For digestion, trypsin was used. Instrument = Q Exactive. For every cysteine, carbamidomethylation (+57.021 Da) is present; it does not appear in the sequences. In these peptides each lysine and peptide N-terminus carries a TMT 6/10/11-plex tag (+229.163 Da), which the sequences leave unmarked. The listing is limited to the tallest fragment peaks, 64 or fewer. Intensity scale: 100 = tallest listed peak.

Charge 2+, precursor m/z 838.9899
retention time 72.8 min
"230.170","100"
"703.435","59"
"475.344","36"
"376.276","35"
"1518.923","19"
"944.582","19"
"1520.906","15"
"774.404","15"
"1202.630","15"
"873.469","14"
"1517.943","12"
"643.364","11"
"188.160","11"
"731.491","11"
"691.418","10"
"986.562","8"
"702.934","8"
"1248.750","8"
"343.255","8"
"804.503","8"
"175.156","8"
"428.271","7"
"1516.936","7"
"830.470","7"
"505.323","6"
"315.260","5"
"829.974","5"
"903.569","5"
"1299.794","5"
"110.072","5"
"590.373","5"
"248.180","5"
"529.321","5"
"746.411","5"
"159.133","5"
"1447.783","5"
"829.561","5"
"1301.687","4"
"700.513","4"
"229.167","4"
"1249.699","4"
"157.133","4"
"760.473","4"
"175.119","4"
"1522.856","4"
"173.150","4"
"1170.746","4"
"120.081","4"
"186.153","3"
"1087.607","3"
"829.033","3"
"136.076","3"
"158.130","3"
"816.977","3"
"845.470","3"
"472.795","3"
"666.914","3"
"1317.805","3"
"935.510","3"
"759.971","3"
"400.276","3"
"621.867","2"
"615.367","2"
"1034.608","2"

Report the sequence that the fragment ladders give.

The neutral mass is 1675.965 Da for the 2+ precursor at m/z 838.9899.

The y-ion series, read from the C-terminus, with a start of 19.018 (water plus a proton):
y1 376.276: +357.258 = K(+229.16)
y2 475.344: +99.068 = V
y3 590.373: +115.029 = D
y4 691.418: +101.045 = T
y5 804.503: +113.085 = L/I
y6 903.569: +99.066 = V
y7 1034.608: +131.039 = M
y9 1249.699: +215.091 = maybe N + T, or Q + S; order not shown
The whole peptide (MH+) lies 427.27 above the last y ion, matching maybe P + T, after taking off the terminal +229.16; order not shown

The b ions, taken from the N-terminus, build up from a proton (1.007):
b2 428.271: +427.264 = maybe P + T, after taking off the terminal +229.16; order not shown
b3 529.321: +101.050 = T
b4 643.364: +114.043 = N
b5 774.404: +131.040 = M
b6 873.469: +99.065 = V
b7 986.562: +113.093 = L/I
b8 1087.607: +101.045 = T
b9 1202.630: +115.023 = D
b10 1301.687: +99.057 = V
Final b -> MH+ less water: 357.27 = K(+229.16)

Sequence with mass gaps: (427.264 Da)TNMVLTDVK. L stands for leucine or isoleucine, which have the same mass.

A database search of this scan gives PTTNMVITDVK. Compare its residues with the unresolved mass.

- [TMT6plex]-PT: calculated 427.263, observed 427.264
The whole peptide comes to 1675.958 Da, against 1675.965 measured.

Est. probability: 99%
Annotation: {"230.170": "whole tag", "376.276": "y1", "400.276": "a2", "428.271": "b2", "475.344": "y2", "529.321": "b3", "590.373": "y3", "615.367": "a4", "643.364": "b4", "691.418": "y4", "746.411": "a5", "774.404": "b5", "804.503": "y5", "829.974": "p-H2O^2", "830.470": "p-NH3^2", "845.470": "a6", "873.469": "b6", "903.569": "y6", "986.562": "b7", "1034.608": "y7", "1087.607": "b8", "1202.630": "b9", "1249.699": "y9", "1301.687": "b10"}